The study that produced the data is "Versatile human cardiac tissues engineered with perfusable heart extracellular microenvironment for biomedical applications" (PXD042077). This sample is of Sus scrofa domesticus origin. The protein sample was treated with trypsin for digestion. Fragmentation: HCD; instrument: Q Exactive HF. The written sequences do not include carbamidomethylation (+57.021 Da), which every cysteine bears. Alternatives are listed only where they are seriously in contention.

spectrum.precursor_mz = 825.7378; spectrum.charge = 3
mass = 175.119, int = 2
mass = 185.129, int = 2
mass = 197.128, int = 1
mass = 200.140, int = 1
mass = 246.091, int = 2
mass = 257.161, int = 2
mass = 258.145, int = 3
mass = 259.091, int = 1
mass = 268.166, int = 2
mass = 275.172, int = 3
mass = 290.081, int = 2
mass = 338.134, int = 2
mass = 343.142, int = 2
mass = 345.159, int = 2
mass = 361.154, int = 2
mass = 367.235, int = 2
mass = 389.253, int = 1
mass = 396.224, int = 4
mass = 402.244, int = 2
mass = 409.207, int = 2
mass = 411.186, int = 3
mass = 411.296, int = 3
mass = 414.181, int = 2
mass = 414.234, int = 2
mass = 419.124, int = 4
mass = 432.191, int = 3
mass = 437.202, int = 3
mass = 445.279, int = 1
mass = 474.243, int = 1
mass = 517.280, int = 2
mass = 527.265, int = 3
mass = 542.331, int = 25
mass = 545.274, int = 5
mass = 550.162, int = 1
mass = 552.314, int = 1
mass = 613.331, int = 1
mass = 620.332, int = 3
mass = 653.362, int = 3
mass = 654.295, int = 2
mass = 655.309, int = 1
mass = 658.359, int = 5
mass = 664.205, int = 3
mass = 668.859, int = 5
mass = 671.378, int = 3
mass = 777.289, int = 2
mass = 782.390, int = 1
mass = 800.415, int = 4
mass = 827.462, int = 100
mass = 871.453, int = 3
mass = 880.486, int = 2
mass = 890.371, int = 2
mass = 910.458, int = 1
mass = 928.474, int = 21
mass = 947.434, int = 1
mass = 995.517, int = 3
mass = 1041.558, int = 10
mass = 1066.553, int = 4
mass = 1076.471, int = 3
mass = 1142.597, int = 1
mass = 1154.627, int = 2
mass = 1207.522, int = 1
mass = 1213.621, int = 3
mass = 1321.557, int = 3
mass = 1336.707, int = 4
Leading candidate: ALCSLICEEMNILGAEEPGIQK
ID confidence: high, 99%
Modifications: only the fixed ones
Chemical formula: C104H175N27O36S3
Monoisotopic mass: 2474.1855 Da
Mass error: +2.4 ppm
Explained intensity: 42%
Backbone bonds with an ion: 17 of 21
Observed mass: 2474.192 Da
Peak assignments:
mass = 175.119, int = 2, annotation = ?
mass = 185.129, int = 2, annotation = b2
mass = 197.128, int = 1, annotation = ?
mass = 200.140, int = 1, annotation = ?
mass = 246.091, int = 2, annotation = ?
mass = 257.161, int = 2, annotation = y2-H2O
mass = 258.145, int = 3, annotation = y2-NH3
mass = 259.091, int = 1, annotation = ?
mass = 268.166, int = 2, annotation = int(PGI)
mass = 275.172, int = 3, annotation = y2
mass = 290.081, int = 2, annotation = ?
mass = 338.134, int = 2, annotation = ?
mass = 343.142, int = 2, annotation = int(LCS-H2O)
mass = 345.159, int = 2, annotation = b3
mass = 361.154, int = 2, annotation = int(LCS)
mass = 367.235, int = 2, annotation = ?
mass = 389.253, int = 1, annotation = ?
mass = 396.224, int = 4, annotation = int(PGIQ)
mass = 402.244, int = 2, annotation = ?
mass = 409.207, int = 2, annotation = ?
mass = 411.186, int = 3, annotation = ?
mass = 411.296, int = 3, annotation = ?
mass = 414.181, int = 2, annotation = b4-H2O
mass = 414.234, int = 2, annotation = ?
mass = 419.124, int = 4, annotation = int(CEE)
mass = 432.191, int = 3, annotation = b4
mass = 437.202, int = 3, annotation = ?
mass = 445.279, int = 1, annotation = y4
mass = 474.243, int = 1, annotation = ?
mass = 517.280, int = 2, annotation = a5
mass = 527.265, int = 3, annotation = b5-H2O
mass = 542.331, int = 25, annotation = y5
mass = 545.274, int = 5, annotation = b5
mass = 550.162, int = 1, annotation = int(CEEM)
mass = 552.314, int = 1, annotation = ?
mass = 613.331, int = 1, annotation = ?
mass = 620.332, int = 3, annotation = ?
mass = 653.362, int = 3, annotation = y6-H2O
mass = 654.295, int = 2, annotation = ?
mass = 655.309, int = 1, annotation = ?
mass = 658.359, int = 5, annotation = b6
mass = 664.205, int = 3, annotation = ?
mass = 668.859, int = 5, annotation = ?
mass = 671.378, int = 3, annotation = y6
mass = 777.289, int = 2, annotation = ?
mass = 782.390, int = 1, annotation = ?
mass = 800.415, int = 4, annotation = y7
mass = 827.462, int = 100, annotation = ?
mass = 871.453, int = 3, annotation = y8
mass = 880.486, int = 2, annotation = ?
mass = 890.371, int = 2, annotation = ?
mass = 910.458, int = 1, annotation = y9-H2O
mass = 928.474, int = 21, annotation = y9
mass = 947.434, int = 1, annotation = b8
mass = 995.517, int = 3, annotation = ?
mass = 1041.558, int = 10, annotation = y10
mass = 1066.553, int = 4, annotation = ?
mass = 1076.471, int = 3, annotation = b9
mass = 1142.597, int = 1, annotation = ?
mass = 1154.627, int = 2, annotation = ?
mass = 1207.522, int = 1, annotation = b10
mass = 1213.621, int = 3, annotation = ?
mass = 1321.557, int = 3, annotation = b11
mass = 1336.707, int = 4, annotation = ?